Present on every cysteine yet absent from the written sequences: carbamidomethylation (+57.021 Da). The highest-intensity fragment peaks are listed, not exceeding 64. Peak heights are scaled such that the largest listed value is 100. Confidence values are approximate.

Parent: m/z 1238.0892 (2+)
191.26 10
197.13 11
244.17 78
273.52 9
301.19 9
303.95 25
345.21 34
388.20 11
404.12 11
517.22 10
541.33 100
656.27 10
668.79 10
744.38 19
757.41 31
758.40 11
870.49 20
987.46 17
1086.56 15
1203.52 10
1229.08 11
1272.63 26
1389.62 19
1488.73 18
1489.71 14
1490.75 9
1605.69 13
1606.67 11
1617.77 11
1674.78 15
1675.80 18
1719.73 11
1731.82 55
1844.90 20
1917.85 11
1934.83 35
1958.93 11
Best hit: VKCENLGGESEWSEISEPVTPK 99%
Calculated mass: 2474.1635 Da; Share of listed intensity explained: 79%; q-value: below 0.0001; Protein match: Titin (Ttn, A2ASS6); Location: 32688-32709; Organism: Mus musculus; Order not shown by the fragments: V1-C3, S10-E11, S13-E14, S16-E17, P18-V19, P21-K22
Annotated peaks: 197.13 (int PV), 244.17 (y2), 345.21 (y3), 388.20 (b3), 404.12 (int CEN), 541.33 (y5), 744.38 (b6), 757.41 (y7), 870.49 (y8), 987.46 (b9), 1086.56 (y10), 1203.52 (b11), 1229.08 (prec-H2O^2), 1272.63 (y11), 1389.62 (b12), 1488.73 (y13), 1605.69 (b14), 1617.77 (y14), 1674.78 (y15), 1731.82 (y16), 1844.90 (y17), 1917.85 (b17-NH3), 1934.83 (b17), 1958.93 (y18)

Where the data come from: Organism of origin: Mus musculus. Tissue proteins run briefly into an SDS-PAGE gel, single band excised, trypsin digested; label-free shotgun LC-MS/MS on a Q Exactive HF; Mascot search against mouse SwissProt. Protein cleavage by trypsin. Acquisition details: instrument Q Exactive HF, fragmentation HCD.